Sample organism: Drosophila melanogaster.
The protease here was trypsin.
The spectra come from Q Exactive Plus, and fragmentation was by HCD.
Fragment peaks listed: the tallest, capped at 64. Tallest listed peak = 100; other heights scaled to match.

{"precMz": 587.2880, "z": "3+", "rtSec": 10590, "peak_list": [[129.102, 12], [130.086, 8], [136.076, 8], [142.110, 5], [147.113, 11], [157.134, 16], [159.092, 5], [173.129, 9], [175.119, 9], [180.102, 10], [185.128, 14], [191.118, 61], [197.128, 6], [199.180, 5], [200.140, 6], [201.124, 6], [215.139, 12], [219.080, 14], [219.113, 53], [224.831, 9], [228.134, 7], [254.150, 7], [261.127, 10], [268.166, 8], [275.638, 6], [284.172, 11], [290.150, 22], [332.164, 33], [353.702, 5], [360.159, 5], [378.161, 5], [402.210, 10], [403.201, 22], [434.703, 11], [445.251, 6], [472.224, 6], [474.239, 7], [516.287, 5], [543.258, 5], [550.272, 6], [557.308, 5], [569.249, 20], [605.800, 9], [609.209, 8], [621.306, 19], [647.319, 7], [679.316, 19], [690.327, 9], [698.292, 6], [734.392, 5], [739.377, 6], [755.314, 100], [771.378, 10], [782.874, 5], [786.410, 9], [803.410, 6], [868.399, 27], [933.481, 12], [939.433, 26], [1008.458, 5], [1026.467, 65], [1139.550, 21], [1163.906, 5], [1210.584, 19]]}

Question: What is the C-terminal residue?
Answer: K (lysine).

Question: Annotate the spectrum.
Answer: y6 (755.314), y9 (1026.467), a2 (191.118), b2 (219.113), int ALM[+15.9949] (332.164), y7 (868.399), y8 (939.433), b3 (290.150), int AALM[+15.9949] (403.201), y10 (1139.550), y4 (569.249), b6 (621.306), y11 (1210.584), y12²⁺ (679.316), int AL-CO (157.134), int AL (185.128), int M[+15.9949]A (219.080), y1-H2O (129.102), y7²⁺ (434.703), y2 (284.172), y1 (147.113), int LM[+15.9949] (261.127), y14²⁺ (771.378), int IS-CO (173.129), y11²⁺ (605.800), y1-NH3 (130.086), y12-CH4SO²⁺ (647.319), b5 (550.272), y14-CH4SO²⁺ (739.377), b8-H2O (803.410), int IS (201.124), int LM[+15.9949]AI (445.251), y5 (698.292), y9-H2O (1008.458), b6-CH4SO (557.308), b7 (734.392), y6²⁺ (378.161)

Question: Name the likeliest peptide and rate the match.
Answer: FAALM[+15.9949]AISAIGEGC[+125.0477]HK
Match confidence: 0.99